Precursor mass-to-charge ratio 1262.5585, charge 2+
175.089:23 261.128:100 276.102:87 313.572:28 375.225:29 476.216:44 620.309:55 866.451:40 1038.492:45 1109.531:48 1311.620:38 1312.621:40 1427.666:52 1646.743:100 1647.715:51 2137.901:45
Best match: IM[Oxidation]QSSSEVGYDAMAGDFVNMVEK
Confidence: highly likely
Mods: oxidation on M2 | Formula: C106H166N26O39S3 | Theoretical neutral mass: 2523.0968 Da | Matched intensity: 76% | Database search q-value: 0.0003 | Source protein: 60 kDa heat shock protein, mitochondrial (HSPD1, P10809) | Taxon: Homo sapiens | Stretches of unproven order: I1-M2, Q3-S4, S5-V8, G9-D11, A12-M13, G15-D16, F17-V18, N19-M20, V21-K23
Peak assignments: [(261.128, "b2"), (1646.743, "y15"), (276.102, "internal M[Oxidation]Q"), (620.309, "y5"), (1109.531, "y10"), (1038.492, "y9"), (476.216, "b4"), (1312.621, "y12 iso1"), (866.451, "y7"), (1311.620, "y12"), (375.225, "y3")]

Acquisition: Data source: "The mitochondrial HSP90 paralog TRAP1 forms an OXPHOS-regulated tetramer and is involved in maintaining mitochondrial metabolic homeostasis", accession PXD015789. Derived from Homo sapiens. Experimental condition: strain: HEK293T; material: mitochondrial lysate pull-down; treatment: bait: TRAP1 wild type. Digestion was done with trypsin. These are HCD spectra acquired on Q Exactive.